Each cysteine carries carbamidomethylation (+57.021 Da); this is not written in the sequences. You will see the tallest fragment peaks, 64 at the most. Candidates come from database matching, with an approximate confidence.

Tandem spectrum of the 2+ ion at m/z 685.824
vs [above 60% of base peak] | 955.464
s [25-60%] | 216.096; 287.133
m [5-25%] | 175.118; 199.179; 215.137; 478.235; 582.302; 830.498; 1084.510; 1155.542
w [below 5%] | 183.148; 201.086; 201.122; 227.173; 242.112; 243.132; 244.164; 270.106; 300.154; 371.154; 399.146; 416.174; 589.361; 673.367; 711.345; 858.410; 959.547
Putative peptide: TNAEPFEYLMR (confidence 99%)
Molecular formula: C61H91N15O19S; Explained intensity: 82%; Bond coverage: 7 of 10; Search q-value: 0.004; Observed mass: 1369.633 Da; Order not fixed by the main ion series: T1-N2, Y8-M10
Peak labels: 175.118: y1, 201.086: int. AE, 216.096: b2, 270.106: b3-NH3, 287.133: b3, 399.146: b4-NH3, 416.174: b4, 478.235: y7 2+, 582.302: y4, 711.345: y5, 858.410: y6, 955.464: y7, 1084.510: y8, 1155.542: y9

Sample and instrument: The peptides result from digestion with trypsin. The instrument used was Q Exactive.